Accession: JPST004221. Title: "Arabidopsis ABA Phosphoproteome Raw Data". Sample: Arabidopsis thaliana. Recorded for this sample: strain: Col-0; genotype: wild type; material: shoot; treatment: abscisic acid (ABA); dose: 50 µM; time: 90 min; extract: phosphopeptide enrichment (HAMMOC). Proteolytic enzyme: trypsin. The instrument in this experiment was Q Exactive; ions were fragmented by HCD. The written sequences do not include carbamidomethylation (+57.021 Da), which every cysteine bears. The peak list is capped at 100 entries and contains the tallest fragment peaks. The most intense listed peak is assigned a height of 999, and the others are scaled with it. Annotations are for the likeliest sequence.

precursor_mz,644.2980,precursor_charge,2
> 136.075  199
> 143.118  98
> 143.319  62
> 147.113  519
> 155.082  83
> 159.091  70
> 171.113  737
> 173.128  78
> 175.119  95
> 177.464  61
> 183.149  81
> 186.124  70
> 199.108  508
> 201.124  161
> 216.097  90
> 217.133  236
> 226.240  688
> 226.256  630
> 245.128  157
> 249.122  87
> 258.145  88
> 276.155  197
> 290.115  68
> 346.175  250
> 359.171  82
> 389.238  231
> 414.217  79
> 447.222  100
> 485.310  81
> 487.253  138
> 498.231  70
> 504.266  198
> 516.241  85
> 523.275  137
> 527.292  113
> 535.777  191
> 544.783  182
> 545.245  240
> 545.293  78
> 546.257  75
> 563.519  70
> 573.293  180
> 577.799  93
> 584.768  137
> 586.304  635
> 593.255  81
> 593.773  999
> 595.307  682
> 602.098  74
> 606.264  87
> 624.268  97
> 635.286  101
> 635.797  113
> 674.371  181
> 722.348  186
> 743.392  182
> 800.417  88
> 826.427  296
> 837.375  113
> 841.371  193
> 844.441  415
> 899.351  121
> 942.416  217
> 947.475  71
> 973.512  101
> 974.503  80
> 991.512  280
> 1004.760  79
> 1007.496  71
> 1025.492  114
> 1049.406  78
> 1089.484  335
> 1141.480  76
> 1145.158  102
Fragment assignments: [(147.113, "y1"), (171.113, "a2"), (199.108, "b2"), (217.133, "int PF-CO"), (245.128, "int PF"), (249.122, "int FT"), (258.145, "y2-H2O"), (276.155, "y2"), (346.175, "b3"), (389.238, "y3"), (447.222, "b4"), (504.266, "y4"), (516.241, "b5-H3PO4"), (544.783, "y10-H3PO4 2+"), (545.245, "y9 2+"), (584.768, "y10-H2O 2+"), (593.773, "y10 2+"), (595.307, "parent-H3PO4 2+"), (635.286, "parent-H2O 2+"), (674.371, "y6"), (743.392, "y7-H3PO4"), (841.371, "y7"), (844.441, "y8-H3PO4"), (899.351, "b8"), (942.416, "y8"), (991.512, "y9-H3PO4"), (1089.484, "y9"), (1141.480, "b10")]
Proposed peptide: TPFTS(+79.97)GLDLEK (0.99)
PTMs: phosphorylation on S5 | Elemental formula: C54H87N12O22P | Calculated mass: 1286.5795 Da | Matched intensity: 55% | Bonds covered: 9 of 10 | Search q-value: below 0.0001 | Observed mass: 1286.581 Da | Residues the ladder does not order: G6-L7